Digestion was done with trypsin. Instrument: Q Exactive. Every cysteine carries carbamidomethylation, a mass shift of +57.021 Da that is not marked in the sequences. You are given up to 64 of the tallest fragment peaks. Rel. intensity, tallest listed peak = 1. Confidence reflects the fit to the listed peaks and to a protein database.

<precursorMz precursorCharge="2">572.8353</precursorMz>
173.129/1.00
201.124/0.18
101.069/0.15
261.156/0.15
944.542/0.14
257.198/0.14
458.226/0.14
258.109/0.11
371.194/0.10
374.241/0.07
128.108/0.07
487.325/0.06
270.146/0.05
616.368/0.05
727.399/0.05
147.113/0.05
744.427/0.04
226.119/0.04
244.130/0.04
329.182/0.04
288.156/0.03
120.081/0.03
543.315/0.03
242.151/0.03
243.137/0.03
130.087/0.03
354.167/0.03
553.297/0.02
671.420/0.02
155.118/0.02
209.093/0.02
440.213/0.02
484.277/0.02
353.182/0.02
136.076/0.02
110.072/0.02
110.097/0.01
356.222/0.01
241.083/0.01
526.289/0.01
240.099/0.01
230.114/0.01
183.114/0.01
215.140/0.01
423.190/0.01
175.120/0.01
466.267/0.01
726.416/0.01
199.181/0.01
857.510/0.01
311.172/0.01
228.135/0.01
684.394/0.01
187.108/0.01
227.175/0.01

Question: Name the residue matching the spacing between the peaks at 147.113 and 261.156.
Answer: The gap amounts to 114.043; the matching residue is asparagine (N) at residue mass 114.043.

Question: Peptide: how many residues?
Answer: It contains 10 residues.

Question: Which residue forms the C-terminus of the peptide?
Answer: Lysine [K].

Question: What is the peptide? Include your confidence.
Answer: TVSLQELINK, probability 0.99

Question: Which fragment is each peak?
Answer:
y_1	147.113
y_2	261.156
y_3	374.241
y_4	487.325
y_5	616.368
y_6	744.427
y_7	857.510
y_8	944.542
b_2	201.124
b_3	288.156
y_1-NH3	130.087
y_2-NH3	244.130
y_6-H2O	726.416
y_6-NH3	727.399
b_2-H2O	183.114
b_3-H2O	270.146
a_2	173.129
internal VS	187.108
internal LI-CO	199.181
internal EL-CO	215.140
internal LI	227.175
internal IN	228.135
internal QE-CO	230.114
internal QE-H2O	240.099
internal LQ	242.151
internal EL	243.137
internal QE	258.109
internal SLQ-H2O	311.172
internal SLQ	329.182
internal LQE-H2O	353.182
internal LQE	371.194
internal SLQE	458.226
internal LQEL	484.277

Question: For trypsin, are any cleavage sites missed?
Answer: None present.